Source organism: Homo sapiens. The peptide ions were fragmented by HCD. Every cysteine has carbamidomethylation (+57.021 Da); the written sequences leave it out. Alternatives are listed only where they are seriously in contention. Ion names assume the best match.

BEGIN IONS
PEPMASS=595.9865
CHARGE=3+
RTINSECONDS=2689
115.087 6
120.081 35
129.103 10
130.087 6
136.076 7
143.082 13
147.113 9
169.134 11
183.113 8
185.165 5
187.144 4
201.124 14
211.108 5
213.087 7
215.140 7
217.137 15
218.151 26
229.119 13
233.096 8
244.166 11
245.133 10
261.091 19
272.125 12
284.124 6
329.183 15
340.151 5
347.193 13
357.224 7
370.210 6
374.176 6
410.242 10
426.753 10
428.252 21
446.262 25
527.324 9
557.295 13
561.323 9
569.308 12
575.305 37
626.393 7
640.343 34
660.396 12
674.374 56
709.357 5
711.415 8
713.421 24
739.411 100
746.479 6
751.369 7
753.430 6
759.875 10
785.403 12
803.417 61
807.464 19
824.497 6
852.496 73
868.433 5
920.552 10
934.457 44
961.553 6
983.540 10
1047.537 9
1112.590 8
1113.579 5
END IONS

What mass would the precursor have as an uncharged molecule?
1784.938 Da, from (m/z − 1.00728) × 3.

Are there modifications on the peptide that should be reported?
None to report.

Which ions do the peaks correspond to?
129.103 y1-H2O | 130.087 y1-NH3 | 147.113 y1 | 183.113 b2-H2O | 201.124 b2 | 211.108 internal EV-H2O | 213.087 internal PD | 217.137 internal LM-CO | 218.151 y2 | 229.119 internal EV | 233.096 internal ME-CO | 245.133 internal LM | 261.091 internal ME | 284.124 internal PDA | 329.183 y3-H2O | 347.193 y3 | 357.224 b3 | 370.210 b7²⁺ | 374.176 internal LME | 426.753 b8²⁺ | 428.252 y4-H2O | 446.262 y4 | 557.295 y5-H2O | 569.308 b5 | 575.305 y5 | 640.343 b6 | 674.374 y6 | 711.415 a7 | 739.411 b7 | 785.403 y7-H2O | 803.417 y7 | 824.497 a8 | 852.496 b8 | 934.457 y8 | 983.540 b9 | 1047.537 y9 | 1112.590 b10

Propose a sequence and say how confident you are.
VTRPDAVLMEVEVEAK
Probability correct: 0.99